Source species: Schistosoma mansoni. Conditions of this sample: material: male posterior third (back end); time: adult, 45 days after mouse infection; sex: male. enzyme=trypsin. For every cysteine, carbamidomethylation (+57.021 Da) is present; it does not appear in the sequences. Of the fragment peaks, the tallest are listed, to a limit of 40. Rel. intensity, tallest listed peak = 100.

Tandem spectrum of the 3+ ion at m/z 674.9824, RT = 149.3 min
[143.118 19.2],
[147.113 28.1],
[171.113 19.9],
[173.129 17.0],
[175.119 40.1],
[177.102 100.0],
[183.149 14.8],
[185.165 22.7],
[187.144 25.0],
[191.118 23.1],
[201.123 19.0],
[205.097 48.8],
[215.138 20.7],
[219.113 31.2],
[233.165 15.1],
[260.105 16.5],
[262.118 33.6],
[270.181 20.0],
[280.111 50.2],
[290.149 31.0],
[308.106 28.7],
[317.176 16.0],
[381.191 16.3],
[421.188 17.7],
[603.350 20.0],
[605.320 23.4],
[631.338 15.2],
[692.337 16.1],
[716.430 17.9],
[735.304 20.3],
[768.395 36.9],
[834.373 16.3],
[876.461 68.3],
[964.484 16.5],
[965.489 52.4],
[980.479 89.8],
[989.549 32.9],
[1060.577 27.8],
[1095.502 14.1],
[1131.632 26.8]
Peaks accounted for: 147.113 [y1 +K]; 631.338 [y6]; 768.395 [y7 +H]; 980.479 [y9 +PD]; 1095.502 [y10 +D]; 205.097 [b2 +GF]; 262.118 [b3 +G]; 177.102 [a2]; 421.188 [int CFL]
Rank 1: GFGFVCFLDPDHAENAVK
Confidence: good, 90%
Alternative assignments: n/a
PTMs: only the fixed ones; Elemental formula: C92H131N23O27S; Precursor error: -2.6 ppm; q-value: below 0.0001